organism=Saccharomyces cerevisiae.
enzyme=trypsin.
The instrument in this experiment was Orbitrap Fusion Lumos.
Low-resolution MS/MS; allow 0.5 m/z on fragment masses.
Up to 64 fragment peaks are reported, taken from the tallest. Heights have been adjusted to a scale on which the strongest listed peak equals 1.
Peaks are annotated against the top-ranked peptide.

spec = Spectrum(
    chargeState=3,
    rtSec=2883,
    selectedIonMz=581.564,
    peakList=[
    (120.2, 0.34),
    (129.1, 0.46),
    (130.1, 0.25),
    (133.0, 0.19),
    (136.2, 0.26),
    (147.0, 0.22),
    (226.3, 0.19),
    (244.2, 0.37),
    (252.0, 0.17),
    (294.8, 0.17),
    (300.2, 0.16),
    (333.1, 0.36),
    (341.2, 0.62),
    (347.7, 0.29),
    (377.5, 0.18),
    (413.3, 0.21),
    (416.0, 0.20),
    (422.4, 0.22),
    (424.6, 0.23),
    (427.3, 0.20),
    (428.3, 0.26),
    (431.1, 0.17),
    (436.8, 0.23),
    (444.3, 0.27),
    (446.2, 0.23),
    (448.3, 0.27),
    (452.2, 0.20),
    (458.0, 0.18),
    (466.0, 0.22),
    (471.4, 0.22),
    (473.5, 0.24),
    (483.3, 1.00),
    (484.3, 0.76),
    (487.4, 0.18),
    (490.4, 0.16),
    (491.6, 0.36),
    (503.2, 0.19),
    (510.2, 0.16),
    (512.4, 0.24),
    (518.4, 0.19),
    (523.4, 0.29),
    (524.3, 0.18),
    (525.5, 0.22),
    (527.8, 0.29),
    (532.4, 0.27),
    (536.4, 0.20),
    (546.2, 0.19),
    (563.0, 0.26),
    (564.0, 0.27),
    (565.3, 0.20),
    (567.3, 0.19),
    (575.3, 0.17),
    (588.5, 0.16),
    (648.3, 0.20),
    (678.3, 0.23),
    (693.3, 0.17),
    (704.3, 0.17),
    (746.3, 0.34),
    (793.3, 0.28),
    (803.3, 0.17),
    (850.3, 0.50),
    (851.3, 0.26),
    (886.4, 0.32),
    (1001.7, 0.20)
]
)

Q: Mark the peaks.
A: 147.0 y1, 333.1 y3, 448.3 y4, 563.0 y5, 678.3 y6, 793.3 y7, 850.3 y8, 564.0 y10^2, 300.2 b3, 746.3 b7, 648.3 b12^2, 129.1 y1-H2O, 546.2 y5-NH3, 120.2 imm(F), 851.3 y8+i

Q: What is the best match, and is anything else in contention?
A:
- NGKDSDEFGDDDDGEK (0.99)

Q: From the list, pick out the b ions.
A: b3, b7 and b12.

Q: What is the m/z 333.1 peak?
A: The ion observed at m/z 333.1 is y3. It represents the last 3 residues (GEK), charge 1+.